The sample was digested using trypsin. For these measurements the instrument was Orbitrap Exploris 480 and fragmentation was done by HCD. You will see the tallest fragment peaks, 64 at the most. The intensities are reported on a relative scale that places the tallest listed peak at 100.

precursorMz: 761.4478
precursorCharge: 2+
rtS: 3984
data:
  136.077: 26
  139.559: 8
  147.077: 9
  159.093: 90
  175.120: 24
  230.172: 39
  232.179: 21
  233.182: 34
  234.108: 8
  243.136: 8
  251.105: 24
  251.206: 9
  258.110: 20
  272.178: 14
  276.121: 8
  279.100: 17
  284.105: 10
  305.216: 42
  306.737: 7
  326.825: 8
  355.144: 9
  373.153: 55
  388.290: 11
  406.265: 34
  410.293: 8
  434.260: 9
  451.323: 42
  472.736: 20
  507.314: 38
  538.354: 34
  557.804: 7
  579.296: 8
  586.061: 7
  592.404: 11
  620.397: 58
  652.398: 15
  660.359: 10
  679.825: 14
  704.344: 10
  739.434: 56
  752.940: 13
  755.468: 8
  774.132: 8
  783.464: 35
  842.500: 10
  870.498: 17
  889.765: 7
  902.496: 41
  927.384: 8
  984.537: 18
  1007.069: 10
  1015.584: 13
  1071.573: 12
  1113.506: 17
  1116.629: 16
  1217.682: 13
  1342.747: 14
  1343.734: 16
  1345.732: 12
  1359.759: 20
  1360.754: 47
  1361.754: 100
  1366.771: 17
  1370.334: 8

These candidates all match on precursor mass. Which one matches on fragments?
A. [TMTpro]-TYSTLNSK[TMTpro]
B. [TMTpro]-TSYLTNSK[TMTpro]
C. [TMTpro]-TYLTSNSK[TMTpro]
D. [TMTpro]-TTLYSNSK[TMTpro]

Select D ([TMTpro]-TTLYSNSK[TMTpro]).

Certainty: 0.99
Labelled peaks: 136.077 immonium Y | 305.216 whole tag | 406.265 b1 | 451.323 y1 | 507.314 b2 | 538.354 y2 | 592.404 a3 | 620.397 b3 | 652.398 y3 | 739.434 y4 | 752.940 precursor-NH3++ | 755.468 a4 | 783.464 b4 | 842.500 a5 | 870.498 b5 | 902.496 y5 | 984.537 b6 | 1015.584 y6 | 1071.573 b7 | 1116.629 y7